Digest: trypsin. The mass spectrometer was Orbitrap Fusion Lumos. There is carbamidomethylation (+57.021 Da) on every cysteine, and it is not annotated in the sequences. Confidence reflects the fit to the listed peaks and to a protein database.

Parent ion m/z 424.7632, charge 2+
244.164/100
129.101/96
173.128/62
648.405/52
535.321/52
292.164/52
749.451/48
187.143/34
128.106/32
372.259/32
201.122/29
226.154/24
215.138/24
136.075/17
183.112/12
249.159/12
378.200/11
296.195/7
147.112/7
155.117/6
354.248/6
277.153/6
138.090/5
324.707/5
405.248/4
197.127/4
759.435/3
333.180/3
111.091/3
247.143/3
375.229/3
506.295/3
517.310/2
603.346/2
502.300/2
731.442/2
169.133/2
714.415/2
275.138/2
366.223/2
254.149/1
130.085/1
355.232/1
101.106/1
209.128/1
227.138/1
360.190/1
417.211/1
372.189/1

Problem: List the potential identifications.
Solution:
1. VTLYKPK	99%

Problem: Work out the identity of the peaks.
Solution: 244.16 -> y(2) | 129.10 -> y(1)-H2O | 173.13 -> a(2) | 648.41 -> y(5) | 535.32 -> y(4) | 292.16 -> YK internal | 749.45 -> y(6) | 187.14 -> TL-CO internal | 372.26 -> y(3) | 201.12 -> b(2) | 226.15 -> y(2)-H2O | 215.14 -> TL internal | 136.08 -> immonium Y | 183.11 -> b(2)-H2O | 249.16 -> LY-CO internal | 378.20 -> TLY internal | 296.20 -> b(3)-H2O | 147.11 -> y(1) | 354.25 -> y(3)-H2O | 277.15 -> LY internal | 324.71 -> y(5)++ | 405.25 -> LYK internal | 197.13 -> TL-H2O internal | 375.23 -> y(6)++ | 506.30 -> TLYK internal | 517.31 -> y(4)-H2O | 502.30 -> LYKP internal | 731.44 -> y(6)-H2O | 366.22 -> y(6)-H2O++ | 130.09 -> y(1)-NH3 | 355.23 -> y(3)-NH3 | 101.11 -> immonium K | 227.14 -> y(2)-NH3 | 360.19 -> TLY-H2O internal